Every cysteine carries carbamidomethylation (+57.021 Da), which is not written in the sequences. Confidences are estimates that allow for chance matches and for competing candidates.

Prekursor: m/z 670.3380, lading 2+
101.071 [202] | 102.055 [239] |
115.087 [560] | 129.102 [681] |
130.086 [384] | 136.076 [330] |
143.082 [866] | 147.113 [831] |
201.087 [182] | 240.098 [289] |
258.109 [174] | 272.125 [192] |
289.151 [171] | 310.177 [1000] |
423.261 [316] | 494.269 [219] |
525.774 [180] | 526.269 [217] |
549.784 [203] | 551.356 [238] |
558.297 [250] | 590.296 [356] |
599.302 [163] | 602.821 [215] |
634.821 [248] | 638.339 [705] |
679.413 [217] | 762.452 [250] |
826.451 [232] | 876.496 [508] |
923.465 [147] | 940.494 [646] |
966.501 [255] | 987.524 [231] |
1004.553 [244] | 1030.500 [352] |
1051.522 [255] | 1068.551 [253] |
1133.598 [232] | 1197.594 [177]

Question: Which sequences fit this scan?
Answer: AAEQNM(ox)QKLYK (0.99)

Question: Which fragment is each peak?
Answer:
147.113	y1
310.177	y2
423.261	y3
551.356	y4
679.413	y5
826.451	y6
940.494	y7
1068.551	y8
1197.594	y9
599.302	y9++
634.821	y10++
143.082	b2
272.125	b3
1030.500	b9
129.102	y1-H2O
130.086	y1-NH3
762.452	y6-CH4SO
876.496	y7-CH4SO
923.465	y7-NH3
1004.553	y8-CH4SO
1051.522	y8-NH3
526.269	y8-NH3++
1133.598	y9-CH4SO
590.296	y9-H2O++
602.821	y10-CH4SO++
966.501	b9-CH4SO
115.087	a2
638.339	parent-CH4SO++
201.087	int AE
240.098	int EQ-H2O
258.109	int EQ
101.071	Imm-Q
102.055	Imm-E
136.076	Imm-Y

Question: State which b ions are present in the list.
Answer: b2, b3 and b9.

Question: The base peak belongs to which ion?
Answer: The m/z 310.177 peak is y2, meaning the last 2 residues (YK), charge 1+.